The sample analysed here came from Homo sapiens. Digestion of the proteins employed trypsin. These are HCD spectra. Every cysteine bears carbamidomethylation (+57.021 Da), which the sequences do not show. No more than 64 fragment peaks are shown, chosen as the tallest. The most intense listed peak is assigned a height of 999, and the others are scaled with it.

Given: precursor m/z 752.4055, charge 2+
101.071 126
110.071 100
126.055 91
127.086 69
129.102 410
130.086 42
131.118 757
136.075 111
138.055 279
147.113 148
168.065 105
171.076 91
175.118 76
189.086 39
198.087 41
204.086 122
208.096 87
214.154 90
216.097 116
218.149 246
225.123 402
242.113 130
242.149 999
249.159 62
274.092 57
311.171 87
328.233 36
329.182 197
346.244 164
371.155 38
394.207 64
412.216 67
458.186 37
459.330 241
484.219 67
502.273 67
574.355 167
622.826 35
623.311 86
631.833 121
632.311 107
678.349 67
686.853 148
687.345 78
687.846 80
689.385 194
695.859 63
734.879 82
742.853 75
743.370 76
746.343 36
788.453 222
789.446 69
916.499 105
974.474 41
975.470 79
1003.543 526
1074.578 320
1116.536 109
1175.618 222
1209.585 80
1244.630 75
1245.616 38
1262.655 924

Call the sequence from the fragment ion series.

Since the precursor at m/z 752.4055 has charge 2+, its neutral mass is 1502.796 Da.

For the y series, read from the C-terminus and start from water plus a proton (19.018):
y1 147.113: +128.095 = K
y2 218.149: +71.036 = A
y3 346.244: +128.095 = K
y4 459.330: +113.086 = L/I
y5 574.355: +115.025 = D
y6 689.385: +115.030 = D
y7 788.453: +99.068 = V
y8 916.499: +128.046 = Q
y9 1003.543: +87.044 = S
y10 1074.578: +71.035 = A
y11 1175.618: +101.040 = T
y12 1262.655: +87.037 = S
Last y ion to MH+: 241.15 = a gap, perhaps L/I + Q

Stepping through the b ions from the N-terminus, beginning from a proton (1.007):
b2 242.149: +241.142 = a gap, perhaps L/I + Q
b3 329.182: +87.033 = S

What the steps support is <gap 241.142>STASQVDDLKAK; they leave the rest open. L = Leu or Ile.

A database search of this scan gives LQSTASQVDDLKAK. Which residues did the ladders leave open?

Gap 241.142 -> LQ (241.143)
The whole peptide comes to 1502.794 Da, against 1502.796 measured.

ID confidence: almost certain
Annotation:
| m/z | ion |
|---|---|
| 147.113 | y1 |
| 218.149 | y2 |
| 346.244 | y3 |
| 459.330 | y4 |
| 574.355 | y5 |
| 689.385 | y6 |
| 788.453 | y7 |
| 916.499 | y8 |
| 1003.543 | y9 |
| 502.273 | y9^2+ |
| 1074.578 | y10 |
| 1175.618 | y11 |
| 1262.655 | y12 |
| 631.833 | y12^2+ |
| 695.859 | y13^2+ |
| 242.149 | b2 |
| 329.182 | b3 |
| 129.102 | y1-18 |
| 130.086 | y1-17 |
| 328.233 | y3-18 |
| 622.826 | y12-18^2+ |
| 686.853 | y13-18^2+ |
| 687.345 | y13-17^2+ |
| 225.123 | b2-17 |
| 311.171 | b3-18 |
| 412.216 | b4-18 |
| 214.154 | a2 |
| 171.076 | ST-18 internal |
| 189.086 | ST internal |
| 198.087 | QS-18 internal |
| 216.097 | QS internal |
| 458.186 | QVDD internal |
| 101.071 | immonium Q |
| 687.846 | y13-17^2+ 13C |